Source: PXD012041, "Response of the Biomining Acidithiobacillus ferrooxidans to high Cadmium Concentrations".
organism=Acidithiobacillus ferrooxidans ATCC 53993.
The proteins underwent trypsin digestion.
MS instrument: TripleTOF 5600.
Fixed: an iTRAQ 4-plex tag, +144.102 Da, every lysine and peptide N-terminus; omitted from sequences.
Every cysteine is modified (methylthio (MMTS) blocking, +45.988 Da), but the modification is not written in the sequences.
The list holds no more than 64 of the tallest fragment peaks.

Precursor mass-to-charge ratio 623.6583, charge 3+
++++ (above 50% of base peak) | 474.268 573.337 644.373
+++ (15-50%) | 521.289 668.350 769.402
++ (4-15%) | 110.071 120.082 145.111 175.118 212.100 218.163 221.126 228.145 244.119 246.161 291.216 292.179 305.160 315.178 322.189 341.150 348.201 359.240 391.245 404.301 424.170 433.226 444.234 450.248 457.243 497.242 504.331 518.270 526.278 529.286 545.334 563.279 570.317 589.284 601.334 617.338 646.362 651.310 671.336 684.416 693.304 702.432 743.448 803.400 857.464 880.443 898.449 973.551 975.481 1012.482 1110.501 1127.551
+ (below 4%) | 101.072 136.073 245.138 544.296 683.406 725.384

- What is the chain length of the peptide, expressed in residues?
  A total of 15 residues.

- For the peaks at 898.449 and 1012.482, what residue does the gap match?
  Gap 114.033: asparagine (N), residue mass 114.043.

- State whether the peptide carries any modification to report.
  No, none.

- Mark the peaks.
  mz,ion
101.072,immonium Q
120.082,immonium F
145.111,intact tag
175.118,y1
218.163,a1
246.161,b1
305.160,y2-NH3
322.189,y2
359.240,b2
433.226,y3-NH3
450.248,y3
474.268,b3
521.289,y4
573.337,b4
644.373,b5
668.350,y5
743.448,b6
769.402,y6
803.400,y14-H2O^2
880.443,y7-H2O
898.449,y7
1012.482,y8

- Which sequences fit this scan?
  TLDVAVNNETFAQFR 0.99